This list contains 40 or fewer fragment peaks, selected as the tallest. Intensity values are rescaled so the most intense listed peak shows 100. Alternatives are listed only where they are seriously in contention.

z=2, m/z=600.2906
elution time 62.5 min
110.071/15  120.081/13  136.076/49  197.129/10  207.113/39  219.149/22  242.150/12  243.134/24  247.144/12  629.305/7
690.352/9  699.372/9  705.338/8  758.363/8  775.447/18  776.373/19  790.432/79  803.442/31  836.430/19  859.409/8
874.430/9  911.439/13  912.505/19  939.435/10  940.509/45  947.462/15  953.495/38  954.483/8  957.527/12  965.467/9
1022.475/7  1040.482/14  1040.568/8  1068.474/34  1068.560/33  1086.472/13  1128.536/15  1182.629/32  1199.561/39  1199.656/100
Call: AYEHKFYEI
Reliability: 99%
PTMs: none
Theoretical neutral mass: 1198.5659 Da
Precursor error: +0.6 ppm
Share of listed intensity explained: 35%
Bond coverage: 8 of 8
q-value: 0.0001
Protein match: Spatacsin (SPG11, Q96JI7)
Measured neutral mass: 1198.567 Da
Order not fixed by the main ion series: none
Explained peaks: H immonium at 110.071; F immonium at 120.081; Y immonium at 136.076; a2 at 207.113; y2-H2O at 243.134; b5 at 629.305; y5 at 699.372; b6-H2O at 758.363; b6 at 776.373; y6 at 836.430; a7 at 911.439; b7 at 939.435; y7-H2O at 947.462; y7 at 965.467; a8 at 1040.482; b8 at 1068.474; y8 at 1128.536

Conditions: The origin of the sample is Homo sapiens. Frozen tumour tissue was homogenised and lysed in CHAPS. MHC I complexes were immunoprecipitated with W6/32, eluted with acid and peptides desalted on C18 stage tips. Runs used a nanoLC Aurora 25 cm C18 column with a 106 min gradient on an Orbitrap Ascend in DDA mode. Sample details: material: primary tumor tissue (sigmoid colon); clinical group: colon adenocarcinoma; extract: HLA class I peptides (W6/32 immunoprecipitation). Keep in mind that nobody digested this sample with a protease before measuring it. Instrument = Orbitrap Ascend.